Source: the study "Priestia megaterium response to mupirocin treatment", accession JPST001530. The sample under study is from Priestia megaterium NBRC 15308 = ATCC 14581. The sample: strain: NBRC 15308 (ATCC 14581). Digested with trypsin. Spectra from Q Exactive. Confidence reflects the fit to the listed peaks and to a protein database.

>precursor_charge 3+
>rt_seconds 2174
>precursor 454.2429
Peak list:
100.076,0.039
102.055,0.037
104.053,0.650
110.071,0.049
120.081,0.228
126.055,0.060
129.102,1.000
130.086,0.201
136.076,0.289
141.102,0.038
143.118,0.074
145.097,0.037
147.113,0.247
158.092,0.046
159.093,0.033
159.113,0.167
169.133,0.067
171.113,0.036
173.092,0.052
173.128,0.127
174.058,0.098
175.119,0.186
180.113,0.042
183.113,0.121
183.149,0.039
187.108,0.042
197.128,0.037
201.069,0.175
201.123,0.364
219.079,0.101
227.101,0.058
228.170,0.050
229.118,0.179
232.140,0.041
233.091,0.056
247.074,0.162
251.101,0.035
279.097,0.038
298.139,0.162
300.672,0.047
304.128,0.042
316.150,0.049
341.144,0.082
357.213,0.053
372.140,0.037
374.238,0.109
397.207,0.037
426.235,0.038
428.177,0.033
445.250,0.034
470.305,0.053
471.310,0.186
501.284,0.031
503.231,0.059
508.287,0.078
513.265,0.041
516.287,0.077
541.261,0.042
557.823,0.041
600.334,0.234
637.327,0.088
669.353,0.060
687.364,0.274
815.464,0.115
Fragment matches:
147.11,y1
374.24,y3
600.33,y5
300.67,y5^2+
687.36,y6
815.46,y7
501.28,y9^2+
557.82,y10^2+
247.07,b2
129.10,y1-18
130.09,y1-17
357.21,y3-17
669.35,y6-18
219.08,a2
298.14,internal DLS-18
316.15,internal DLS
341.14,internal PEN
428.18,internal SPEN
102.06,Imm-E
104.05,Imm-M
Proposed peptide: MDLSVKSPENIK (0.99)
Monoisotopic mass: 1359.7068 Da | Precursor mass error: +0.1 ppm | Bond coverage: 7 of 11 | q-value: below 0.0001 | Source protein: UPF0435 protein BG04_2660 (BG04_2660, A0A0B6AR55) | Organism: Priestia megaterium | Observed mass: 1359.707 Da | Order taken from the database: M1-D2, S4-V5, P8-E9, N10-I11